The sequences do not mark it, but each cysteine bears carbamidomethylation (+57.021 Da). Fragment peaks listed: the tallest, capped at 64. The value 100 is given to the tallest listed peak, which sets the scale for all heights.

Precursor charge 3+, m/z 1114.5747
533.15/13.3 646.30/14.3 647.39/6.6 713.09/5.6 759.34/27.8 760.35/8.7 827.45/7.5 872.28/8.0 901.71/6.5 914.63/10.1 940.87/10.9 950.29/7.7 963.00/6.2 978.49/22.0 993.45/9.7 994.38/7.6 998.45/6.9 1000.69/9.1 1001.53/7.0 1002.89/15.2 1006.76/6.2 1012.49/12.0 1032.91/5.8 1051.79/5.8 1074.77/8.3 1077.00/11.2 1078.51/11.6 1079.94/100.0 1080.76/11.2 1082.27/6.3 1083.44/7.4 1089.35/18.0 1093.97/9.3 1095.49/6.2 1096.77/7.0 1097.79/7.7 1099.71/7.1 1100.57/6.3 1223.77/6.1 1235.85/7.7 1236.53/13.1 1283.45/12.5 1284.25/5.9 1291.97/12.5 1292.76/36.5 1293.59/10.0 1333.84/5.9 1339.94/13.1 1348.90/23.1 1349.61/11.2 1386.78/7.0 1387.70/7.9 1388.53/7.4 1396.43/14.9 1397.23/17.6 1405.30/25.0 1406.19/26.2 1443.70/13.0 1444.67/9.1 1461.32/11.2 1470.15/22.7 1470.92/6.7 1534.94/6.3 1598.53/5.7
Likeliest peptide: VFHLQAACEVQVSALSSAGGTENLILLEQEK
Confidence: high, 99%
Modifications: only the fixed ones
Theoretical neutral mass: 3340.6973 Da
Precursor mass error: +1.5 ppm
Share of listed intensity explained: 34%
Bond coverage: 12 of 30
Identified fragments:
m/z 759.34: y_6+
m/z 1405.30: b_27++
m/z 1348.90: b_26++
m/z 1470.15: b_28++
m/z 978.49: b_19++
m/z 646.30: y_5+
m/z 533.15: y_4+
m/z 1443.70: y_13+
m/z 1291.97: b_25++
m/z 940.87: b_18-H2O++
m/z 914.63: b_17++
m/z 1093.97: y_21++
m/z 1444.67: y_13+ M+1
m/z 760.35: y_6+ M+1
m/z 827.45: b_15++
m/z 1099.71: y_9+
m/z 1386.78: y_12+
m/z 647.39: y_5+ M+1
m/z 901.71: y_17++
m/z 1100.57: y_9+ M+1
m/z 1598.53: b_30++

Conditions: Cleaved with trypsin. Fragmentation used: CID. The fragment scans are low resolution (about ±0.5 m/z).